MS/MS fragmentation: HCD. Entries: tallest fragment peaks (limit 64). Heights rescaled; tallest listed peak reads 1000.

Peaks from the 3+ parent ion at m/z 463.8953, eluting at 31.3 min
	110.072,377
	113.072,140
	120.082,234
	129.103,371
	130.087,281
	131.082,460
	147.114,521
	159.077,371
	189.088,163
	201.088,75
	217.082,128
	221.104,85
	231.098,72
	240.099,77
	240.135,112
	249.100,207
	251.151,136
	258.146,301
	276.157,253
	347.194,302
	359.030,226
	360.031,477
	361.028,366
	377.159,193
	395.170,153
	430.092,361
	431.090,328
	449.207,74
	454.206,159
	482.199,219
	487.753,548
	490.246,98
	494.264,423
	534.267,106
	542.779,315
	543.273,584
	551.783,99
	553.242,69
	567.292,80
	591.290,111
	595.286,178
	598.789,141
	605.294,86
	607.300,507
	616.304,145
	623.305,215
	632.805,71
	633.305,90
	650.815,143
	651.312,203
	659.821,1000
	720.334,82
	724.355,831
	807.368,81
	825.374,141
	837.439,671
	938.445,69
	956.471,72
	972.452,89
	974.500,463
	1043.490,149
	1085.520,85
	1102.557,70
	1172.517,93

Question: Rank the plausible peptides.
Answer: ASEQHLTQ(deam)FAEK
Certainty: 99%

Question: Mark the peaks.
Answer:
H immonium: 110.072
F immonium: 120.082
y1-H2O: 129.103
y1-NH3: 130.087
a2: 131.082
y1: 147.114
b2: 159.077
internal SE-CO: 189.088
internal AE: 201.088
internal SE: 217.082
internal TQ(deam): 231.098
internal HL: 251.151
y2-H2O: 258.146
y2: 276.157
y3: 347.194
internal EQH-H2O: 377.159
internal EQH: 395.170
internal TQ(deam)FA: 449.207
internal SEQH: 482.199
y8^2: 487.753
y4: 494.264
y9-H2O^2: 542.779
y9-NH3^2: 543.273
y9^2: 551.783
b5: 553.242
y5-H2O: 605.294
y10-H2O^2: 607.300
y10^2: 616.304
y5: 623.305
y11-H2O^2: 650.815
y11-NH3^2: 651.312
y11^2: 659.821
y6: 724.355
y7: 837.439
y8: 974.500
b9: 1043.490
y9: 1102.557

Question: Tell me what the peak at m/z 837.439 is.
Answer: The m/z 837.439 peak is y7, meaning the last 7 residues (LTQFAEK), charge 1+.

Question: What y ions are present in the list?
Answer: y1, y2, y3, y4, y5, y6, y7, y8, y9, y10 and y11.

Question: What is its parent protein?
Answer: Homer protein homolog 3 (HOMER3, Q9NSC5), residues 94 to 105.